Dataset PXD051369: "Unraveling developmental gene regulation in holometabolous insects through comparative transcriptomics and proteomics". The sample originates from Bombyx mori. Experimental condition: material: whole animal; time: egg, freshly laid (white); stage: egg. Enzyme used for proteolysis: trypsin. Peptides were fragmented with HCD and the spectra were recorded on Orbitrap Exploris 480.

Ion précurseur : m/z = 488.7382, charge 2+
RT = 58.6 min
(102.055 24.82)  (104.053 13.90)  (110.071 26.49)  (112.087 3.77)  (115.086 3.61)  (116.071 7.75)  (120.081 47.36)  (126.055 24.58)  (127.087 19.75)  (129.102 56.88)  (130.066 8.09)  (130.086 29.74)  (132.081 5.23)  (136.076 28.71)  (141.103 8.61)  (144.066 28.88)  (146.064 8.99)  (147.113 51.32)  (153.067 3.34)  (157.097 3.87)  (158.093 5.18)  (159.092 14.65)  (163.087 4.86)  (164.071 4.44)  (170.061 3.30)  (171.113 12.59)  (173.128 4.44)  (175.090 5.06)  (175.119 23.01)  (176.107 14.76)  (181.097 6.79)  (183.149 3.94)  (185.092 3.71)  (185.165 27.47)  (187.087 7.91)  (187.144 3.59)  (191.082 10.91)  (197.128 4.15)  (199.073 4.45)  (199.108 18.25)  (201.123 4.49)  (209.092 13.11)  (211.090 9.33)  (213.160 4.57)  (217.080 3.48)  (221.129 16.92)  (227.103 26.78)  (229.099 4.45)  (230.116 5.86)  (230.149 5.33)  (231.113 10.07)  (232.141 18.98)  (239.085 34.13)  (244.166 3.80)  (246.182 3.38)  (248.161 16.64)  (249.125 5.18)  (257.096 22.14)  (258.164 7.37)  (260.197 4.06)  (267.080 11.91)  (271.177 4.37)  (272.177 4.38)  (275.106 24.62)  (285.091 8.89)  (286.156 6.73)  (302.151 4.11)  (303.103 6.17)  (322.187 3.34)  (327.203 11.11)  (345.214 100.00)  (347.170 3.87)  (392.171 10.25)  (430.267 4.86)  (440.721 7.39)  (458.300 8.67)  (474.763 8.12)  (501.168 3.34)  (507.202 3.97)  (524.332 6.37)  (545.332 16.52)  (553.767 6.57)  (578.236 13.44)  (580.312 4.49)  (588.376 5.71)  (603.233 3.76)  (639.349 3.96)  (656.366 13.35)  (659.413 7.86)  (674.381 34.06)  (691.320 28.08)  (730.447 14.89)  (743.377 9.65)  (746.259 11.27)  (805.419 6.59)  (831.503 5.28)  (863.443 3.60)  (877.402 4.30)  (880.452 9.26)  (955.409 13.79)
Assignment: VWLADC[Carbamidomethyl]GR - 0.90
Modified residues: carbamidomethylation on C6
Molecular formula: C42H65N13O12S
Theoretical neutral mass: 975.4596 Da
Precursor mass error: +2.3 ppm
Organism: Bombyx mori
Observed mass: 975.462 Da
Order not fixed by the main ion series: none
Annotation: 112.087 (imm. R-NH3); 158.093 (y1-NH3); 159.092 (imm. W); 175.119 (y1); 232.141 (y2); 258.164 (a2); 286.156 (b2); 392.171 (y3); 507.202 (y4); 578.236 (y5); 691.320 (y6); 877.402 (y7)